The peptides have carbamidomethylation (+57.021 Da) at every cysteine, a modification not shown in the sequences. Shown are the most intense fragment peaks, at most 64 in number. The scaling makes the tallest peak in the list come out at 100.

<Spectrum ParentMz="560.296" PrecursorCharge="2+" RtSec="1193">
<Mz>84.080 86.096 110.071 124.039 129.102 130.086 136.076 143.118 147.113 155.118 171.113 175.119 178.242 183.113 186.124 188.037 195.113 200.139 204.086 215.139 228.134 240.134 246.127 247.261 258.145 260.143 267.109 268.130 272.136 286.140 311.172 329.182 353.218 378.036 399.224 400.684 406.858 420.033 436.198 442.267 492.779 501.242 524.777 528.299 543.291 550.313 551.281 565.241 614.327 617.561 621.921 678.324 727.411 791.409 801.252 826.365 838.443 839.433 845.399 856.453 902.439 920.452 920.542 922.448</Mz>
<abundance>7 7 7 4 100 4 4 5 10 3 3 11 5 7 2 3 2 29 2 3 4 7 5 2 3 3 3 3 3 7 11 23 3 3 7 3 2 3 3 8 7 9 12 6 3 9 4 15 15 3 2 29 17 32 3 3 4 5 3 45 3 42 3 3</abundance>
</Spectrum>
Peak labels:
imm(K-NH3) 84.080
imm(L/I) 86.096
y1 175.119
b2-NH3 183.113
b2 200.139
y2-NH3 272.136
b3-H2O 311.172
b3 329.182
y3 436.198
b4 442.267
y8-CH4SO(2+) 492.779
y4-CH4SO 501.242
y8(2+) 524.777
p-CH4SO(2+) 528.299
y4 565.241
y5-CH4SO 614.327
y5 678.324
y6-CH4SO 727.411
y6 791.409
y7-CH4SO 856.453
y7-H2O 902.439
y7 920.452
Call: AKEIIEM[+15.9949]NR 0.99
PTMs: oxidation on M7; Chemical formula: C46H82N14O16S; Monoisotopic mass: 1118.5754 Da; Intensity explained: 57%; Cleavages seen: 7 of 8; Order not fixed by the main ion series: M7-N8

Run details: The specimen is from Prevotella intermedia ATCC 25611 = DSM 20706. Recorded for this sample: strain: ATCC 25611; medium: brain-heart infusion and tryptic soy broth with hemin, vitamin K and cysteine; time: 24 h growth. The protein sample was treated with trypsin for digestion. Measurements were performed with Orbitrap Fusion Lumos as the instrument.